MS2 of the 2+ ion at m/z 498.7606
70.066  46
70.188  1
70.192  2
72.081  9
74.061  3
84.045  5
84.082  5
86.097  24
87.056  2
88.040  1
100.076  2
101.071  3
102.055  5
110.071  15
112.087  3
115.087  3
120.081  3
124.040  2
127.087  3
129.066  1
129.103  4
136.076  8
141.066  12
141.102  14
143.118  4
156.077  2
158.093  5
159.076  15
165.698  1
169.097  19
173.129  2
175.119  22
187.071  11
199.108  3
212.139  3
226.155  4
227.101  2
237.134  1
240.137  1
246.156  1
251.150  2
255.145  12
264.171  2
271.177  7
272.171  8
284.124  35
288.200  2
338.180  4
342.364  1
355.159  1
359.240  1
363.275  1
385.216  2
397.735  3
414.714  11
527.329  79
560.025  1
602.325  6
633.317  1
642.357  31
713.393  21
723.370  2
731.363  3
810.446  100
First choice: GEPADPAALR
Match confidence: firm
Could also be: none close
Chemical formula: C42H69N13O15 | Error: +3.0 ppm | Share of listed intensity explained: 75% | Bonds covered: 7 of 9 | Measured neutral mass: 995.507 Da
Annotated peaks:
y1	175.12
y2	288.20
y3	359.24
y5	527.33
y5++	264.17
y6	642.36
y7	713.39
y8	810.45
b2	187.07
b3	284.12
b4	355.16
y1-NH3	158.09
y2-NH3	271.18
a2	159.08
internal-PA-CO	141.10
internal-PA	169.10
internal-EP-CO	199.11
internal-EP	227.10
P immonium	70.07
E-H2O immonium	84.05
L/I immonium	86.10
D immonium	88.04
E immonium	102.06
R-NH3 immonium	112.09

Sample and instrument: Source organism: Pseudomonas aeruginosa BWHPSA046. Sample details: strain: PAO1; material: total cell lysate; extract: streptavidin enrichment of desthiobiotin-clicked proteins. Digestion was done with trypsin. Tandem mass spectra were obtained on Q Exactive Plus. These are deconvoluted peaks, so an ion of higher charge, the precursor included, can appear at its 1+ m/z.